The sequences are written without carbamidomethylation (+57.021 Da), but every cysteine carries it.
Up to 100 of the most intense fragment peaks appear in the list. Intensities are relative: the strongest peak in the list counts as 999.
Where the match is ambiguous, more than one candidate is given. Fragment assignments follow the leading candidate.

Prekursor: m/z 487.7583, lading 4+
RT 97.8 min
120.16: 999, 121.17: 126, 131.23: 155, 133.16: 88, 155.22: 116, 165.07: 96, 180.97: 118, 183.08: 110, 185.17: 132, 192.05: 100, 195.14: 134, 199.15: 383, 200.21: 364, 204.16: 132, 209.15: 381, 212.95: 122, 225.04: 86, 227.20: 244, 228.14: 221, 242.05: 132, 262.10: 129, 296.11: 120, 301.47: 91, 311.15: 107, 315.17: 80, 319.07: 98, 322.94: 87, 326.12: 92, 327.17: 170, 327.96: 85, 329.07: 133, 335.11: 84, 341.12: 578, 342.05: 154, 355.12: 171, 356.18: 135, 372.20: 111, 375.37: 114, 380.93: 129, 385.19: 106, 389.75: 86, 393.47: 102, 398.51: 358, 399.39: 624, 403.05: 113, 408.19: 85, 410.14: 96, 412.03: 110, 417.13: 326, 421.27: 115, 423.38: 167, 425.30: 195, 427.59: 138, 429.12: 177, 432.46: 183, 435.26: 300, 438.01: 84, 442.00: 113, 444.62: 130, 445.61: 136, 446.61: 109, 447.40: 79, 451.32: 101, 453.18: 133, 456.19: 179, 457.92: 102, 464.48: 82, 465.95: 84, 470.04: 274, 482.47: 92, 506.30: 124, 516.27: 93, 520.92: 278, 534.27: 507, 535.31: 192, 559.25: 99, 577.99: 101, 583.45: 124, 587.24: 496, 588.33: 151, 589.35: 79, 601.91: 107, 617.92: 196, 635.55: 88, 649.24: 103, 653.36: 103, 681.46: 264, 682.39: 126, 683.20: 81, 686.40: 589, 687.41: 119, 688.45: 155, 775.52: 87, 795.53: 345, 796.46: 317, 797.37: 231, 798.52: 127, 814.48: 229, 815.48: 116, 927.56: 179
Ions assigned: y2 +GK (204.16), y3 +H (341.12), y4 +D (456.19), y5 +M (587.24), y6 +V (686.40), y7 +Q (814.48), y8 +L (927.56), y8++ (464.48), y9++ +L (520.92), b2 +AH (209.15), b4 +PD (421.27), b5 +L (534.27), b7 +FN (795.53), b7++ (398.51), b6 or b12++ (681.46), immonium F (120.16), b5 isotope (535.31), y5 isotope (588.33), y6 isotope (687.41), y7 isotope (815.48)
Leading candidate: AHPDLFNILLQVMDHGK (confidence 99%)
Mods: none
Chemical formula: C88H138N24O24S
Calculated monoisotopic mass: 1947.0037 Da
Error: +0.2 ppm
Cleavages seen: 12 of 16
From protein: ATP-dependent Clp protease ATP-binding subunit ClpA (clpA, A0A1S1P5W2)
Protein positions: 583-599
Precursor neutral mass: 1947.004 Da

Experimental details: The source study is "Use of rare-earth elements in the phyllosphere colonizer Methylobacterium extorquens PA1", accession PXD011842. Organism of origin: Methylorubrum extorquens PA1. Experimental condition: strain: PA1; material: bacterial cells. Proteolysis was carried out with trypsin. Instrument: Orbitrap Fusion; fragmentation: HCD. MS2 resolution: low (0.5 m/z tolerance).